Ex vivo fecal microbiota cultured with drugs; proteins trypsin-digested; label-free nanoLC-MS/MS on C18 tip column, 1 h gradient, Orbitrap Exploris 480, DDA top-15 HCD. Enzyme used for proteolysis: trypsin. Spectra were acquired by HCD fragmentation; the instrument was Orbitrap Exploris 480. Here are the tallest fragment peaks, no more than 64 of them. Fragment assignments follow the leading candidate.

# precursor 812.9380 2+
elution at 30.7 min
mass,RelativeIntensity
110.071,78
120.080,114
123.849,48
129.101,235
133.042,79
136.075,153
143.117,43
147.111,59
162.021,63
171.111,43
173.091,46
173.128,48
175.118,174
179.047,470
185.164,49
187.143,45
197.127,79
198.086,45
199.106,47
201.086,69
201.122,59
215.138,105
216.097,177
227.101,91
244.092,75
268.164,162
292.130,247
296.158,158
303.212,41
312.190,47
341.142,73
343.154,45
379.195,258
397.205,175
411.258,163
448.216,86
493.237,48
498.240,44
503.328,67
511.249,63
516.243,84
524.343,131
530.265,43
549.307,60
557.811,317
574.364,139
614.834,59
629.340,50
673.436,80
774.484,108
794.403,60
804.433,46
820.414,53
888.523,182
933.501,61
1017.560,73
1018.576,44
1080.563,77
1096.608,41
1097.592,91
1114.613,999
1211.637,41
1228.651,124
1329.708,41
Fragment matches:
175.118	y1 +R
303.212	y2 +K
503.328	y4 +SI
574.364	y5 +A
673.436	y6 +V
774.484	y7 +T
888.523	y8 +N
1017.560	y9 +E
1114.613	y10 +P
557.811	y10^2
1228.651	y11 +N
614.834	y11^2
1329.708	y12 +T
296.158	b3 +[-17.0265]-QAI
397.205	b4 +T
511.249	b5 +N
1096.608	y10-18
1097.592	y10-17
1211.637	y11-17
379.195	b4-18
493.237	b5-18
268.164	a3
143.117	internal-VA-28
171.111	internal-VA
173.128	internal-TV-28
187.143	internal-IT-28
197.127	internal-IT-18
198.086	internal-TN-18
199.106	internal-PE-28
201.122	internal-TV
215.138	internal-IT
216.097	internal-TN
227.101	internal-PE
244.092	internal-EN
341.142	internal-NPE
Candidate sequences:
1) [-17.0265]-QAITNPENTVASIKR: 0.99
Modified residues: cyclisation to pyroglutamate on the N-terminus; Chemical formula: C69H117N21O24; Bonds covered: 11 of 14; Residues the ladder does not order: Q1-I3, S12-I13